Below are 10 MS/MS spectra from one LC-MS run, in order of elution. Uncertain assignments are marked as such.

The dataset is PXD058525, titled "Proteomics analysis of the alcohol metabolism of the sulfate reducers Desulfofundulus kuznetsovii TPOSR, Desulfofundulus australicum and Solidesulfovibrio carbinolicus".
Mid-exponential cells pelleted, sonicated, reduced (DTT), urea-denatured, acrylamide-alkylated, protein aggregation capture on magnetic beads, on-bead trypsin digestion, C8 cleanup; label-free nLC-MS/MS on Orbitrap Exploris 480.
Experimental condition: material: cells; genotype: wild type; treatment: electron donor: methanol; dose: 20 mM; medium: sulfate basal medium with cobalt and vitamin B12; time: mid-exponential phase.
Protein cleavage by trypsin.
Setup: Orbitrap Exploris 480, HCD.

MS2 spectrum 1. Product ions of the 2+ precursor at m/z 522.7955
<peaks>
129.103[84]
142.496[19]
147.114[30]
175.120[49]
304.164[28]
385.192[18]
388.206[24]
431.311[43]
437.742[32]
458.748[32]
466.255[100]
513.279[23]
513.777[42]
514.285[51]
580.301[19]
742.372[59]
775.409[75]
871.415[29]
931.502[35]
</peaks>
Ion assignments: {"y1 +K": 147.114, "y3 +KR": 431.311, "y6 +NDD": 775.409, "y6 2+": 388.206, "y7 2+ +V": 437.742, "y8 +G": 931.502, "y8 2+": 466.255, "b7": 742.372, "y1-H2O": 129.103, "precursor-NH3 2+": 514.285}
Suggested sequence: LGVNDDKRK
Reliability: 95%

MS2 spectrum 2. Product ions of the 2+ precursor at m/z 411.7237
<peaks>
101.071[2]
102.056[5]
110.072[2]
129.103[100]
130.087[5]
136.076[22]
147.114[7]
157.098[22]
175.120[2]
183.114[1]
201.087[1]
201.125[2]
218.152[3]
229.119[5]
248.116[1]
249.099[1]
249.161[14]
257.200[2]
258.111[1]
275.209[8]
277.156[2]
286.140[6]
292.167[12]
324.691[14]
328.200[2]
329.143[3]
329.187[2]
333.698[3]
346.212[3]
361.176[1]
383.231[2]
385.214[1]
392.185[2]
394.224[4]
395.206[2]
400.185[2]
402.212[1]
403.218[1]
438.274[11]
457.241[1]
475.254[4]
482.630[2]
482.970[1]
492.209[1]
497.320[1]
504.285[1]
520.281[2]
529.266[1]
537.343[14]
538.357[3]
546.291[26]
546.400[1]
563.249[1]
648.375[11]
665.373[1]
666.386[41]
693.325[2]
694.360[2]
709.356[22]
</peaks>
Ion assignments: {"y1 +K": 147.114, "y2 +A": 218.152, "y3 +Q": 346.212, "y4 +E": 475.254, "y5 +A": 546.291, "y6 +Y": 709.356, "b2 +IY": 277.156, "y1-H2O": 129.103, "y1-NH3": 130.087, "y2-NH3": 201.125, "y3-H2O": 328.200, "y3-NH3": 329.187, "y4-H2O": 457.241, "y5-NH3": 529.266, "a2": 249.161, "internal-AEQA": 400.185, "internal-YAEQ": 492.209, "Imm-Q": 101.071, "Imm-E": 102.056, "Imm-Y": 136.076}
Suggested sequence: IYAEQAK
Reliability: 98%
Another precursor seems to contribute: GVEVYKK, 2+, precursor 411.74. Ions: b2 157.098, y2 275.209, b3 286.140, y3 438.274, y4 537.343, y5 666.386

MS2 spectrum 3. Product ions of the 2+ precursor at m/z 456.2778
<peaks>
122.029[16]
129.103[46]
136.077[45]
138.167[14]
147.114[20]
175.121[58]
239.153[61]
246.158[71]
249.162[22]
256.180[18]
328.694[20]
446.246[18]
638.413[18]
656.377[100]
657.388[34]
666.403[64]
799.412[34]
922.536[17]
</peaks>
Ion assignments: {"y1 +R": 175.121, "y2 +A": 246.158, "y4 +AE": 446.246, "y6 +PL": 656.377, "y6 2+": 328.694, "b2 +VR": 256.180, "b6": 666.403, "b2-NH3": 239.153}
Suggested sequence: VRPLAEAR
Reliability: 60%

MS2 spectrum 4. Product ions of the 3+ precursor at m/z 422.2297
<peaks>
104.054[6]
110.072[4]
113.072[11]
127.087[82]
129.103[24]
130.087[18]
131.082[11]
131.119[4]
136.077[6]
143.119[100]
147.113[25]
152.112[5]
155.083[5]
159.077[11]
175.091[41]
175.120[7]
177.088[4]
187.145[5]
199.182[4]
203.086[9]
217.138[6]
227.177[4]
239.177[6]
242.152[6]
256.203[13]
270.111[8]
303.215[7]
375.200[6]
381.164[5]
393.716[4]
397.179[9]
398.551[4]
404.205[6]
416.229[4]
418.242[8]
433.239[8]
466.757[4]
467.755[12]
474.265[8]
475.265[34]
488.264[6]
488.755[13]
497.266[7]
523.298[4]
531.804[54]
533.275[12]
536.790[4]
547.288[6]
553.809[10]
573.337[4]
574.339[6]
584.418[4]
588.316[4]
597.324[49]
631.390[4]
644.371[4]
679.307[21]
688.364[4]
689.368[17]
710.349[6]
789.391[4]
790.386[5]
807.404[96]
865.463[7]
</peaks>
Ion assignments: {"y1 +K": 147.113, "y2 +R": 303.215, "y2 2+": 152.112, "y3 +D": 418.242, "y8 2+": 466.757, "b5": 533.275, "y1-H2O": 129.103, "y1-NH3": 130.087, "precursor-H2O 3+": 416.229, "Imm-M": 104.054}
Suggested sequence: KM(+15.99)GISSNIDRK
Reliability: 45%
Another precursor seems to contribute: GPDVVAER, 2+, precursor 421.72. Ions: b2 155.083, y1 175.120, b3 270.111, y3 375.200, y4 474.265, y5 573.337, y6 688.364

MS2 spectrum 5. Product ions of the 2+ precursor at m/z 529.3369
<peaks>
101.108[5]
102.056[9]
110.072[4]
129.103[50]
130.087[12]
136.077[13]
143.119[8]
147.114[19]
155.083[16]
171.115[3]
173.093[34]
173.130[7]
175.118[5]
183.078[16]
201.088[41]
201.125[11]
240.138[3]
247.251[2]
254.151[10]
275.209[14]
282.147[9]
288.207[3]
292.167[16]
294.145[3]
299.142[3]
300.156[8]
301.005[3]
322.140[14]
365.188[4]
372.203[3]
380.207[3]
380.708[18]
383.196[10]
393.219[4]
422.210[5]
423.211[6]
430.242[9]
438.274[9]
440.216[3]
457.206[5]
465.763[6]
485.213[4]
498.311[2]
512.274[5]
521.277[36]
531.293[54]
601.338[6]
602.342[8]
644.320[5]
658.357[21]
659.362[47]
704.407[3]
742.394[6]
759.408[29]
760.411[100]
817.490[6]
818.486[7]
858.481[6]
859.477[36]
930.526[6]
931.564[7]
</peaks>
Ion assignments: no assignments
Suggested sequence: no peptide assigned
Seems to contain ions of: EAVTGYYKK, 2+, precursor 529.78. Ions: y1 147.114, b2 201.088, y2 275.209, b3 300.156, y3 438.274, y4 601.338, y5 658.357, y6 759.408

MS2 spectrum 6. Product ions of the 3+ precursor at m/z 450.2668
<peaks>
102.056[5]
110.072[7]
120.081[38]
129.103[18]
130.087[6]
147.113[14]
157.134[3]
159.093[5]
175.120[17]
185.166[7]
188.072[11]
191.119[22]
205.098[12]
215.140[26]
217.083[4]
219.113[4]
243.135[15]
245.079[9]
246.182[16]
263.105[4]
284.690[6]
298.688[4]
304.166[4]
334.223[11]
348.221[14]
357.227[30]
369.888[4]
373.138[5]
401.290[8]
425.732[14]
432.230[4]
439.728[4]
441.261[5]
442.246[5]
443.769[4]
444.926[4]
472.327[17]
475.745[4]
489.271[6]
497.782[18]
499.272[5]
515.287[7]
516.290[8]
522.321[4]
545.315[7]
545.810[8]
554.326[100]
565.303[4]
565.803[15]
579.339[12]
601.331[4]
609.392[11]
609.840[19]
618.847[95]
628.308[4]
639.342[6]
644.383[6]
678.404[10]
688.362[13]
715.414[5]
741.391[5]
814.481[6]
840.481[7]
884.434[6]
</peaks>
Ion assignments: no assignments
Suggested sequence: no reliable match

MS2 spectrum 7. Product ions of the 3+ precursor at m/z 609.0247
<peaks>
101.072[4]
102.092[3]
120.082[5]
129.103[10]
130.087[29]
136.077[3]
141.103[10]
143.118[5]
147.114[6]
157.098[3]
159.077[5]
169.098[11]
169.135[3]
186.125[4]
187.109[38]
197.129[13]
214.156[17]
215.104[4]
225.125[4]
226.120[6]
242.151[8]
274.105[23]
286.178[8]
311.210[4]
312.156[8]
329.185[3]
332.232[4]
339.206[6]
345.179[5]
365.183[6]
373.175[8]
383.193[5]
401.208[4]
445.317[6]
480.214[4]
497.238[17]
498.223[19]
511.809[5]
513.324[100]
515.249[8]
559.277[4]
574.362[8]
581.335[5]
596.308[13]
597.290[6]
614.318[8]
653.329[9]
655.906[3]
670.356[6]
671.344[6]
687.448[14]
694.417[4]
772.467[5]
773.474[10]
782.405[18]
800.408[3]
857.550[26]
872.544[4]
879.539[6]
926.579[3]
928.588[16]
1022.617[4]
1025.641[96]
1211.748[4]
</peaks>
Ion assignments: {"y1 +K": 147.114, "y5": 574.362, "y8 +LIQ": 928.588, "y9 +P": 1025.641, "y9 2+": 513.324, "b2 +TG": 159.077, "y1-H2O": 129.103, "y1-NH3": 130.087, "y3-NH3 2+": 187.109, "b8-H2O": 782.405, "internal-IQ-CO": 214.156, "internal-IQ": 242.151, "internal-AKE": 329.185, "Imm-Q": 101.072}
Suggested sequence: TGAKEAIEPLIQALKDK
Reliability: 85%

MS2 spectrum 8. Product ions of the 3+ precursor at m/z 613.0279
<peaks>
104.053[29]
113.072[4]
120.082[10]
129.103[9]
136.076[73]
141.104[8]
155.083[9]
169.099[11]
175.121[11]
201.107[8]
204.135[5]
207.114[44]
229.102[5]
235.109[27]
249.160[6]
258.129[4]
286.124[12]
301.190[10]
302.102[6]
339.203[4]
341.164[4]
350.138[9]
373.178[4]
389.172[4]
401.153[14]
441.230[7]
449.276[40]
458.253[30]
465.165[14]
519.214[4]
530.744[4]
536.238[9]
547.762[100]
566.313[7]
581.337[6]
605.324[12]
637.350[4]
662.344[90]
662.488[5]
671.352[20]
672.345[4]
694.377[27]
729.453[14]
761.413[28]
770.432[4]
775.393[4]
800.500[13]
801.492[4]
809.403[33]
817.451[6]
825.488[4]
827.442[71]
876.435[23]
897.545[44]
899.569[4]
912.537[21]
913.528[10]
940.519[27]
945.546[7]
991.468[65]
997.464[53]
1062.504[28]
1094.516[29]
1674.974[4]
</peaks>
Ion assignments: no assignments
Suggested sequence: not identified
Seems to contain ions of: YADDVGFPWR, 2+, precursor 613.29. Ions: y1 175.121, b2 235.109, b3 350.138, y3 458.253, b4 465.165, y5 662.344, y6 761.413, y7 876.435, y8 991.468, y9 1062.504

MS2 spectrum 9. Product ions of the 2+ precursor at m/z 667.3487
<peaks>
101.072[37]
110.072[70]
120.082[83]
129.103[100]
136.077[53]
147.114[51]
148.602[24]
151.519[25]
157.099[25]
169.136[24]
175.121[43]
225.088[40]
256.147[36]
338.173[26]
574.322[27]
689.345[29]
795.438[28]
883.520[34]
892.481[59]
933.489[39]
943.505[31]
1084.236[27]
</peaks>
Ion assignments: no assignments
Suggested sequence: none found

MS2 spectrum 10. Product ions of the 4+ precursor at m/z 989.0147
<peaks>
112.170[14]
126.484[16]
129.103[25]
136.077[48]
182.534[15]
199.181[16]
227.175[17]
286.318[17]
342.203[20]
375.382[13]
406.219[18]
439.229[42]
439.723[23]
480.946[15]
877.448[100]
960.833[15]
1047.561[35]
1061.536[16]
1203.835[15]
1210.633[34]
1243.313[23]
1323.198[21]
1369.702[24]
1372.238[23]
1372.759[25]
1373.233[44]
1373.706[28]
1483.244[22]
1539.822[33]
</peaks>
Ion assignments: {"y7": 877.448, "y7 2+": 439.229, "y9 +GL": 1047.561, "y10 +Y": 1210.633, "b2 +LL": 227.175, "b3 +D": 342.203, "b25 2+": 1372.238, "a2": 199.181, "Imm-Y": 136.077}
Suggested sequence: LLDAGIYAAWYGLDHRHPALLPEAVYGLPELYAER
Reliability: 60%